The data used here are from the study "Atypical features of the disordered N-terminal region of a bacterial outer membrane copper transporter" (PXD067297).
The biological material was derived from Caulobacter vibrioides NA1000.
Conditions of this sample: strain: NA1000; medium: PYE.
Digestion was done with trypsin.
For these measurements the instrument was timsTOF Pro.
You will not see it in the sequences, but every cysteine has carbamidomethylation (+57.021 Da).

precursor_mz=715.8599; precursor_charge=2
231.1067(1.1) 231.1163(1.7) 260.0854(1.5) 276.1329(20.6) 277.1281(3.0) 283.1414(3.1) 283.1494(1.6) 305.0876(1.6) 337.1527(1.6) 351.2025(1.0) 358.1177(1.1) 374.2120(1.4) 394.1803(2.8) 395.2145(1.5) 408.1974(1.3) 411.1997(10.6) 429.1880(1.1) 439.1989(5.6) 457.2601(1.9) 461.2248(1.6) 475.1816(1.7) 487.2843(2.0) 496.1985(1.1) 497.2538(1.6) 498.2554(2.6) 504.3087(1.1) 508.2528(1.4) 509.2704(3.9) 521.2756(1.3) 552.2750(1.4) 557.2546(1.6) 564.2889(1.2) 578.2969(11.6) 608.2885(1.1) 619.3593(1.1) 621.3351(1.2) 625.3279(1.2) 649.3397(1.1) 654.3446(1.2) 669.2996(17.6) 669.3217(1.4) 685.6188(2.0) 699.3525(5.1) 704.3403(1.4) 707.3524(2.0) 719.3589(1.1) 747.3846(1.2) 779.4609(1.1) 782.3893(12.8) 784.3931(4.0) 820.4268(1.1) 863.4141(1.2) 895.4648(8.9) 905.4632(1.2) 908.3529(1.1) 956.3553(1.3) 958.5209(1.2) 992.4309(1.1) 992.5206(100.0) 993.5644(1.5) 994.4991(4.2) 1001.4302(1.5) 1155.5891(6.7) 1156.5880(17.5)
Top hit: GAFYPILCGSAFK
ID confidence: very high
Chemical formula: C68H99N15O17S
Monoisotopic mass: 1429.7064 Da
Precursor mass error: -0.8 ppm
Explained intensity: 67%
Backbone bonds with an ion: 6 of 12
Organism: Caulobacter vibrioides
Precursor neutral mass: 1429.705 Da
Residues the ladder does not order: G1-F3, G9-K13
Peak assignments:
231.1067(1.1)(unassigned) 231.1163(1.7)(unassigned) 260.0854(1.5)(unassigned) 276.1329(20.6)(b3) 277.1281(3.0)(unassigned) 283.1414(3.1)(unassigned) 283.1494(1.6)(unassigned) 305.0876(1.6)(unassigned) 337.1527(1.6)(unassigned) 351.2025(1.0)(unassigned) 358.1177(1.1)(unassigned) 374.2120(1.4)(unassigned) 394.1803(2.8)(unassigned) 395.2145(1.5)(unassigned) 408.1974(1.3)(unassigned) 411.1997(10.6)(a4) 429.1880(1.1)(unassigned) 439.1989(5.6)(b4) 457.2601(1.9)(unassigned) 461.2248(1.6)(unassigned) 475.1816(1.7)(unassigned) 487.2843(2.0)(unassigned) 496.1985(1.1)(unassigned) 497.2538(1.6)(unassigned) 498.2554(2.6)(unassigned) 504.3087(1.1)(unassigned) 508.2528(1.4)(unassigned) 509.2704(3.9)(y5) 521.2756(1.3)(internal-FYPI) 552.2750(1.4)(unassigned) 557.2546(1.6)(unassigned) 564.2889(1.2)(unassigned) 578.2969(11.6)(y10(2+)) 608.2885(1.1)(unassigned) 619.3593(1.1)(unassigned) 621.3351(1.2)(a6) 625.3279(1.2)(unassigned) 649.3397(1.1)(b6) 654.3446(1.2)(unassigned) 669.2996(17.6)(y6) 669.3217(1.4)(unassigned) 685.6188(2.0)(unassigned) 699.3525(5.1)(unassigned) 704.3403(1.4)(unassigned) 707.3524(2.0)(precursor-17(2+)) 719.3589(1.1)(unassigned) 747.3846(1.2)(unassigned) 779.4609(1.1)(unassigned) 782.3893(12.8)(y7) 784.3931(4.0)(unassigned) 820.4268(1.1)(unassigned) 863.4141(1.2)(unassigned) 895.4648(8.9)(y8) 905.4632(1.2)(unassigned) 908.3529(1.1)(unassigned) 956.3553(1.3)(unassigned) 958.5209(1.2)(unassigned) 992.4309(1.1)(unassigned) 992.5206(100.0)(y9) 993.5644(1.5)(unassigned) 994.4991(4.2)(unassigned) 1001.4302(1.5)(unassigned) 1155.5891(6.7)(y10) 1156.5880(17.5)(unassigned)